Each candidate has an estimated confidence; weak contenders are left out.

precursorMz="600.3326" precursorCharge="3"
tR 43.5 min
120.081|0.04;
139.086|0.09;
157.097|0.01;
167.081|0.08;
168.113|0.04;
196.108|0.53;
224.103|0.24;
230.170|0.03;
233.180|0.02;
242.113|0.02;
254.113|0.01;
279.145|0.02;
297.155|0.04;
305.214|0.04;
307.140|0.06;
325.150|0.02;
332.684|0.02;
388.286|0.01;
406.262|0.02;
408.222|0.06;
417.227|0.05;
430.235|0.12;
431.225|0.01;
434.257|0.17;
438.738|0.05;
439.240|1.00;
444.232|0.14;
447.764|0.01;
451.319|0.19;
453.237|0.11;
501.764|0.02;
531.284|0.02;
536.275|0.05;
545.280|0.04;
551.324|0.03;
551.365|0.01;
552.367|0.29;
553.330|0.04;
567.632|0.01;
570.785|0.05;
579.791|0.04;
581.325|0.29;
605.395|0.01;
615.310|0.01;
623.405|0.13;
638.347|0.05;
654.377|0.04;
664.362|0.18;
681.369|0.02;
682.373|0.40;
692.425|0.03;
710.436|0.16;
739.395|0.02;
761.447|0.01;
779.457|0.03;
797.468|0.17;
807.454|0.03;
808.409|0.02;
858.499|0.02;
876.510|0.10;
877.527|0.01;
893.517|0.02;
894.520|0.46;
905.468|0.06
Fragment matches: 451.32 = y1 +K(+304.21), 552.37 = y2 +T, 623.41 = y3 +A, 710.44 = y4 +S, 797.47 = y5 +S, 894.52 = y6 +P, 447.76 = y6++, 434.26 = b1 +(+304.21)-E, 581.33 = b2 +F, 682.37 = b3 +T, 739.40 = b4 +G, 808.41 = b5 +S(-18.01), 905.47 = b6 +P, 605.40 = y3-H2O, 692.43 = y4-H2O, 779.46 = y5-H2O, 876.51 = y6-H2O, 664.36 = b3-H2O, 406.26 = a1, 553.33 = a2, 654.38 = a3, 139.09 = S(-18.01)P-CO internal, 167.08 = S(-18.01)P internal, 224.10 = GS(-18.01)P internal, 325.15 = TGS(-18.01)P internal, 120.08 = F immonium, 305.21 = intact tag
Rank 1: (+304.21)-EFTGS(-18.01)PPSSATK(+304.21) 85%
Mods: a TMTpro tag on the N-terminus, dehydration on S5 and a TMTpro tag on K12 | Molecular formula: C68[13C]14H129N15[15N]4O25 | Error: +0.1 ppm | Source protein: TBC1 domain family member 5 (TBC1D5, Q92609) | Residues whose order the peaks leave open: none

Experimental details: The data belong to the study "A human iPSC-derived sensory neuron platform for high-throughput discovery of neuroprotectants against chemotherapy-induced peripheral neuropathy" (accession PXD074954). Taxon: Homo sapiens. The sample: run type: fraction series; extract: Fe-NTA phosphopeptide enrichment; fraction: 8. Proteolytic enzyme: trypsin. The instrument was Orbitrap Ascend, and the fragmentation method was HCD.